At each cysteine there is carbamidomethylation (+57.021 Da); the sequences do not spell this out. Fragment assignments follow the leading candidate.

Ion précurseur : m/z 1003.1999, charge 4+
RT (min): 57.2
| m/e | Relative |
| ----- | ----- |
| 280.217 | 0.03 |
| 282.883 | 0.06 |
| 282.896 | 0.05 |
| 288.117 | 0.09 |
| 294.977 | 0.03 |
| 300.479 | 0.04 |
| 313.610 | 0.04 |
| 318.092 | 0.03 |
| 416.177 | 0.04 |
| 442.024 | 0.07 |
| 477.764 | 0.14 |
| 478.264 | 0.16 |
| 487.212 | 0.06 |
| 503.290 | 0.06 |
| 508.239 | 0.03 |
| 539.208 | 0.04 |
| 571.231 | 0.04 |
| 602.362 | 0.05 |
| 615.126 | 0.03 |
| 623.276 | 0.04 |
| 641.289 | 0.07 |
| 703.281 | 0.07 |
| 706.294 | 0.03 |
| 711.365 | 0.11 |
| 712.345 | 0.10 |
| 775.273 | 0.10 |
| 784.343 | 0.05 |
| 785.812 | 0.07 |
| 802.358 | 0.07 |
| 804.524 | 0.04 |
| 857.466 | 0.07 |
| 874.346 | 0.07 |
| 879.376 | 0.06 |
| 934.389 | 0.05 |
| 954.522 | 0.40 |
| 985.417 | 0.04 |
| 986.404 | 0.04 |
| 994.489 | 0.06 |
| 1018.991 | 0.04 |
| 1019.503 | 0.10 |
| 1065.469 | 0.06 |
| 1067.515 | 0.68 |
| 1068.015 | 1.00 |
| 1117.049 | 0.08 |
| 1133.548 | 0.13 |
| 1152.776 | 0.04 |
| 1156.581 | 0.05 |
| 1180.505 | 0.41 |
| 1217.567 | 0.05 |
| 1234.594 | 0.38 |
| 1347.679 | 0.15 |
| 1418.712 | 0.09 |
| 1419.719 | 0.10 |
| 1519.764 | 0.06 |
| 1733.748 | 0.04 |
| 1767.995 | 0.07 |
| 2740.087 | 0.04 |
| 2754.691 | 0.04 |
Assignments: y8 (857.466), y9 (954.522), y9^2 (477.764), y11 (1156.581), y19^2 (1018.991), y20^2 (1067.515), y21^2 (1117.049), b3 (288.117), b7 (703.281), b8 (802.358), b8-18 (784.343), b10-18 (985.417), b10-17 (986.404), internal DSD (318.092), internal ASQE (416.177), internal PPSPE (508.239), y9^2 M+1 (478.264), y20^2 M+1 (1068.015)
Top hit: SEAASQEVSNPSDSADSDVPPSPEQENVSDPPSEATKPK [tentative]
Observed mass: 4008.770 Da
Looks chimeric with: GSVNETAITNSNSEVSIQR, charge 2, m/z 1003.49; its peaks: b5 (487.212), y4 (503.290), y5 (602.362), y9 (1019.503), y10 (1133.548), y11 (1234.594), y12 (1347.679), y13 (1418.712), y14 (1519.764)

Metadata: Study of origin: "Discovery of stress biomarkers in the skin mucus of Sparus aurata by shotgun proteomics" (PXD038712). The sample originates from Sparus aurata. The sample: material: skin mucus; treatment: hypoxia. The proteins underwent trypsin digestion. The instrument in this experiment was Q Exactive.